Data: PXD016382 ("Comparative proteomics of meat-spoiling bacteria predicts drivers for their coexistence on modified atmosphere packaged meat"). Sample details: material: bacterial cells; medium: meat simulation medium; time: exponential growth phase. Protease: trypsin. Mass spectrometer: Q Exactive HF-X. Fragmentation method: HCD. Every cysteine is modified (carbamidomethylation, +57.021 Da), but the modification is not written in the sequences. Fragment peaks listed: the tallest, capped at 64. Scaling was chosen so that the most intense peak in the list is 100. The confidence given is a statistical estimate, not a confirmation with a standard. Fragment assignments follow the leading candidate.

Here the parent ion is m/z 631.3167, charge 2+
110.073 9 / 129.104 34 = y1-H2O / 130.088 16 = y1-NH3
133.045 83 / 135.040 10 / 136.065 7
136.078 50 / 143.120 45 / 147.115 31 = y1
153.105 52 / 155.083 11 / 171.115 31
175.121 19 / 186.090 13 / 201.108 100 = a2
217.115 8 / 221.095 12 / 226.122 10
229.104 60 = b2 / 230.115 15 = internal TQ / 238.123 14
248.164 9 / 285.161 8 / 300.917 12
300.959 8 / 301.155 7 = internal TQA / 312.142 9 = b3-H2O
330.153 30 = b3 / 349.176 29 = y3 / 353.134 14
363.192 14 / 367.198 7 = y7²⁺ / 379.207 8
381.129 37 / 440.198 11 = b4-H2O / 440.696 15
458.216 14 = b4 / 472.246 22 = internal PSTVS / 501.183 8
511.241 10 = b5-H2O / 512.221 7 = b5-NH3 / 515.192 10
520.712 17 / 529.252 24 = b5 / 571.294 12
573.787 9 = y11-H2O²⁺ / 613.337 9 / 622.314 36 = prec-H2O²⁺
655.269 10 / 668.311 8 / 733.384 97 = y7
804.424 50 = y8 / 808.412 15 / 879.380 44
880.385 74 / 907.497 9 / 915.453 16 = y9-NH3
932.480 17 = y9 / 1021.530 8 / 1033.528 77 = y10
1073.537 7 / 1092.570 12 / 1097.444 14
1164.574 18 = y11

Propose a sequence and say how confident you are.
PMTQAPSTVSDK, probability 99%